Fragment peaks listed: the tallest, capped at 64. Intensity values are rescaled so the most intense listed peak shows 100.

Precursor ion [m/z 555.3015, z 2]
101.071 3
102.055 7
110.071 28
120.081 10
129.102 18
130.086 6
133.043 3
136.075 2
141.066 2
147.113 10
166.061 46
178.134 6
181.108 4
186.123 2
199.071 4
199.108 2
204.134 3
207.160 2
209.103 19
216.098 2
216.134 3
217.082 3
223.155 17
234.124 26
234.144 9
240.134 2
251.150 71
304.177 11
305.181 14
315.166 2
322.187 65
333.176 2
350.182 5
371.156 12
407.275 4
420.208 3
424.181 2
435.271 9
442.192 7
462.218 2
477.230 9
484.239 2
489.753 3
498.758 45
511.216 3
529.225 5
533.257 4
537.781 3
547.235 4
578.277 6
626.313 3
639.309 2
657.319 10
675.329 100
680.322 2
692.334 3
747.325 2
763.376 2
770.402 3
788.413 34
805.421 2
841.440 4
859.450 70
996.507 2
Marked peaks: Imm-H at 110.071 | y1-H2O at 129.102 | y1-NH3 at 130.086 | y1 at 147.113 | internal HA-CO at 181.108 | internal PT at 199.108 | internal HA at 209.103 | y2-H2O at 216.134 | a2 at 223.155 | y2 at 234.144 | b2 at 251.150 | b3-H2O at 304.177 | y3 at 305.181 | b3 at 322.187 | internal PTGD at 371.156 | a4 at 407.275 | y4 at 420.208 | b4 at 435.271 | internal PTGDA at 442.192 | y5 at 477.230 | y10-H2O 2+ at 489.753 | y10 2+ at 498.758 | internal PTGDAS at 529.225 | y6 at 578.277 | y7-H2O at 657.319 | y7 at 675.329 | y8-H2O at 770.402 | y8 at 788.413 | b8 at 805.421 | y9-H2O at 841.440 | y9 at 859.450 | y10 at 996.507
Matches:
  IHALPTGDASK, secure
PTMs: none; Calculated mass: 1108.5877 Da; Mass error: +0.7 ppm; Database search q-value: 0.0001; Protein's organism: Homo sapiens; Order not shown by the fragments: none

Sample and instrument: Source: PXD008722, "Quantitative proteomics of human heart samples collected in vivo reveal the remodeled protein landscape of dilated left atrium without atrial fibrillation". organism=Homo sapiens. Experimental condition: material: right atrium biopsy; clinical group: mitral valve regurgitation; fraction: 5. Cleaved with trypsin. Acquired on Q Exactive with HCD.